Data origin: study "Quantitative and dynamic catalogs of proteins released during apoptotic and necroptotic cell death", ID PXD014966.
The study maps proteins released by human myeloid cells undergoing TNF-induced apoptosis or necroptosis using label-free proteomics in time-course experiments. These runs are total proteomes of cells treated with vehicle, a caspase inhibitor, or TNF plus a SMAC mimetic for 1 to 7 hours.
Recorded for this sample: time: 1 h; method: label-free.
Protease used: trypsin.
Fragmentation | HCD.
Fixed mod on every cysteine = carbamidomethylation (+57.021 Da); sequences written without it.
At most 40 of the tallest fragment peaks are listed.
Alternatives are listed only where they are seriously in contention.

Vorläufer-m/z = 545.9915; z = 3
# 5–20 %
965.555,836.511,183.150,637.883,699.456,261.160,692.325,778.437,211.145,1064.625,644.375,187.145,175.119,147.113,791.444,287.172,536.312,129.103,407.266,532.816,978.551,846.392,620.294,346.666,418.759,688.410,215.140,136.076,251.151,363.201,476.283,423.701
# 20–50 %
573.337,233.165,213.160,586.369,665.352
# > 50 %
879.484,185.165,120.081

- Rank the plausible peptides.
  IFTPIVEHLGLQIR - near certain

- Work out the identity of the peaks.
  120.081 is imm F; 175.119 is y1; 233.165 is a2; 261.160 is b2; 418.759 is y7^2+; 532.816 is y9^2+; 586.369 is y5; 637.883 is y11^2+; 688.410 is y12^2+; 699.456 is y6; 836.511 is y7; 965.555 is y8; 1064.625 is y9
Likely also present: LVTLEEFLK, 2+, precursor 546.32. Ions: 147.113 is y1; 213.160 is b2; 407.266 is y3; 536.312 is y4; 665.352 is y5; 778.437 is y6; 879.484 is y7; 978.551 is y8